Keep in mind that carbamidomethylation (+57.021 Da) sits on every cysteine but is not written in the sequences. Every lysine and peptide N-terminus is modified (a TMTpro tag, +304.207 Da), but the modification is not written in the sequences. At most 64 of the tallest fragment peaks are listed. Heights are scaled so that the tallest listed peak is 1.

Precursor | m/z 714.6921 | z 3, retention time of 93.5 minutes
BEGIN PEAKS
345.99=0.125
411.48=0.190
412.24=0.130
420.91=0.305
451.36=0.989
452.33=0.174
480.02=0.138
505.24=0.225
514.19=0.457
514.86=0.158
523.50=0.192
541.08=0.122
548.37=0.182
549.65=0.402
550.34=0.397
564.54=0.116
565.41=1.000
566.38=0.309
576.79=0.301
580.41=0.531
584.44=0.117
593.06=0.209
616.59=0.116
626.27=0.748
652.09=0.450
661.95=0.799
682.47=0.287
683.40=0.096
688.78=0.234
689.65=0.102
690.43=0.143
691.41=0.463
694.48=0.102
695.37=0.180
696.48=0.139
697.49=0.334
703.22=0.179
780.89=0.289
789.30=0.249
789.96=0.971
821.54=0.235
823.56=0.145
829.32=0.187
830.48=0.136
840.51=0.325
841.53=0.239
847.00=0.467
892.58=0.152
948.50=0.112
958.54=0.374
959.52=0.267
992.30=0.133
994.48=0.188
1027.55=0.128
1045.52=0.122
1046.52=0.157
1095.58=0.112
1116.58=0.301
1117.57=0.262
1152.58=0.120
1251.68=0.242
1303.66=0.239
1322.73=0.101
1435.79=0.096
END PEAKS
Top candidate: DFDFESAN(+0.98)AQFNK (prob. 0.95)
PTMs: deamidation on N8
Monoisotopic mass: 2141.0562 Da
Error: -0.8 ppm
Intensity explained: 43%
Cleavages seen: 9 of 12
Stretches of unproven order: D1-D3, Q10-F11
Peak identities: y1 = 451.36; y2 = 565.41; y4 = 840.51; y4^2 = 420.91; y7^2 = 549.65; y8^2 = 593.06; b3 = 682.47; b4 = 829.32; b5 = 958.54; b6 = 1045.52; b6^2 = 523.50; b7 = 1116.58; b8^2 = 616.59; b9^2 = 652.09; b11^2 = 789.30; y2-17 = 548.37; y3-18 = 694.48; b6-18 = 1027.55; y6^2 or b6-18^2 = 514.19; y1 13C = 452.33; y2 13C = 566.38; b3 13C = 683.40; b5 13C = 959.52; b7 13C = 1117.57

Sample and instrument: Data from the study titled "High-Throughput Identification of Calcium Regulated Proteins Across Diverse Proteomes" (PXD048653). Derived from Homo sapiens. Sample details: strain: HEK293T; material: cell lysate, soluble fraction after heating; treatment: thermal gradient 42-62 °C (PISA); fraction: 2. Enzyme used for proteolysis: trypsin. Which instrument and fragmentation? Orbitrap Eclipse and CID. Low-resolution MS/MS; allow 0.5 m/z on fragment masses.